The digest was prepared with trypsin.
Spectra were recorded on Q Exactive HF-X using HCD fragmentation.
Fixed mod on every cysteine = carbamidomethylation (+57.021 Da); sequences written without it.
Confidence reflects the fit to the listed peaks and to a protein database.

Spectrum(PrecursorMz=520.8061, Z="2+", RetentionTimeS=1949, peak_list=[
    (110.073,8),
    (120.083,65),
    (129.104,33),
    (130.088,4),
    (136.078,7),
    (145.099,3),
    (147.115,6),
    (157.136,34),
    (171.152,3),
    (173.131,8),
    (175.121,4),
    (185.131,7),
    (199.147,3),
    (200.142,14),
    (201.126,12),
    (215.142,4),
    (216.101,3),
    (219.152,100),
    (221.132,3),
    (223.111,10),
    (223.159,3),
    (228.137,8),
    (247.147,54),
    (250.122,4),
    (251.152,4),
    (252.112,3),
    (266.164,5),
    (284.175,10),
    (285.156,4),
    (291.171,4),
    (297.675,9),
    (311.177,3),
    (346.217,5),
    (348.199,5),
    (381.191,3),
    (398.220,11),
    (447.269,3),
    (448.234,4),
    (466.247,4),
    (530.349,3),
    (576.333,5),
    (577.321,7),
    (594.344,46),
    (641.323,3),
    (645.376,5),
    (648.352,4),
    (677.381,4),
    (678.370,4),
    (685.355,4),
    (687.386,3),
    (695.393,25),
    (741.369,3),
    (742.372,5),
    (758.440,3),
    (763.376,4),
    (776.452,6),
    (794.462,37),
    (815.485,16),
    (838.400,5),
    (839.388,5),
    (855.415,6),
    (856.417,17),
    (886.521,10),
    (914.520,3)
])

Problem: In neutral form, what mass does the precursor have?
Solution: It comes to 1039.598 Da, via (m/z − 1.00728) × 2.

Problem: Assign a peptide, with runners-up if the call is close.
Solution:
- FVVTPVNHK (0.99)

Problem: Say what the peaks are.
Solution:
219.152  a2
120.083  imm. F
247.147  b2
594.344  y5
794.462  y7
129.104  y1-H2O
695.393  y6
201.126  internal VT
398.220  y3
284.175  y2
297.675  y5 2+
173.131  internal VT-CO
110.073  imm. H
577.321  y5-NH3
147.115  y1
776.452  y7-H2O
346.217  b3
348.199  y6 2+
266.164  y2-H2O
677.381  y6-H2O
678.370  y6-NH3
448.234  internal PVNH
130.088  y1-NH3
311.177  internal PVN
447.269  b4
381.191  y3-NH3
199.147  internal VV
252.112  internal NH
171.152  internal VV-CO

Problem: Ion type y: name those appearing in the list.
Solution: y1, y2, y3, y5, y6 and y7.